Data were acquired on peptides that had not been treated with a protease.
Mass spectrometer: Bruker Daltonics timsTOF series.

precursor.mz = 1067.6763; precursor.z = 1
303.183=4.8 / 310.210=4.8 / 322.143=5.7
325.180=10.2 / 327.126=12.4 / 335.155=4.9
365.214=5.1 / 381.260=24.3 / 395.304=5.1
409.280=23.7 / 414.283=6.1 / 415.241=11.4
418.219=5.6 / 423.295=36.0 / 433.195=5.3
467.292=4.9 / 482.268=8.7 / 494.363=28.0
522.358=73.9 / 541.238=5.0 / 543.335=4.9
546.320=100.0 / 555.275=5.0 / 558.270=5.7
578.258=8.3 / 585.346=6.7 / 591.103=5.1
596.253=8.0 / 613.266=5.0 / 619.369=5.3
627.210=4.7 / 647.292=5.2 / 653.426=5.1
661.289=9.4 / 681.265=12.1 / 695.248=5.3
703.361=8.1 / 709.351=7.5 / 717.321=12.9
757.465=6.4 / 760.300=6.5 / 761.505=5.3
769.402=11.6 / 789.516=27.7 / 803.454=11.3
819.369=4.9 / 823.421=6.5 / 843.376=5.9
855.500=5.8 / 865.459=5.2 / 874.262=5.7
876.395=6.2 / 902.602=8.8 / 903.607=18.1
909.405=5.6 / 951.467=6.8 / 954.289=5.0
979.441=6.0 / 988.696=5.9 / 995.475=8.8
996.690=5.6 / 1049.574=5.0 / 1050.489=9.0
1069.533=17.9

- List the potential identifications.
  1) IPVLVPGIIF | 0.99

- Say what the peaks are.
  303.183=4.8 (n/a) / 310.210=4.8 (b3) / 322.143=5.7 (n/a)
325.180=10.2 (n/a) / 327.126=12.4 (n/a) / 335.155=4.9 (n/a)
365.214=5.1 (n/a) / 381.260=24.3 (n/a) / 395.304=5.1 (a4)
409.280=23.7 (internal PVLV) / 414.283=6.1 (n/a) / 415.241=11.4 (n/a)
418.219=5.6 (n/a) / 423.295=36.0 (b4) / 433.195=5.3 (n/a)
467.292=4.9 (n/a) / 482.268=8.7 (n/a) / 494.363=28.0 (a5)
522.358=73.9 (b5) / 541.238=5.0 (n/a) / 543.335=4.9 (n/a)
546.320=100.0 (y5) / 555.275=5.0 (n/a) / 558.270=5.7 (n/a)
578.258=8.3 (n/a) / 585.346=6.7 (n/a) / 591.103=5.1 (n/a)
596.253=8.0 (n/a) / 613.266=5.0 (n/a) / 619.369=5.3 (n/a)
627.210=4.7 (n/a) / 647.292=5.2 (n/a) / 653.426=5.1 (n/a)
661.289=9.4 (n/a) / 681.265=12.1 (n/a) / 695.248=5.3 (n/a)
703.361=8.1 (n/a) / 709.351=7.5 (n/a) / 717.321=12.9 (n/a)
757.465=6.4 (n/a) / 760.300=6.5 (n/a) / 761.505=5.3 (n/a)
769.402=11.6 (n/a) / 789.516=27.7 (b8) / 803.454=11.3 (n/a)
819.369=4.9 (n/a) / 823.421=6.5 (n/a) / 843.376=5.9 (n/a)
855.500=5.8 (n/a) / 865.459=5.2 (n/a) / 874.262=5.7 (n/a)
876.395=6.2 (n/a) / 902.602=8.8 (b9) / 903.607=18.1 (n/a)
909.405=5.6 (n/a) / 951.467=6.8 (n/a) / 954.289=5.0 (n/a)
979.441=6.0 (n/a) / 988.696=5.9 (n/a) / 995.475=8.8 (n/a)
996.690=5.6 (n/a) / 1049.574=5.0 (n/a) / 1050.489=9.0 (n/a)
1069.533=17.9 (n/a)

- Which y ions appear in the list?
  y5.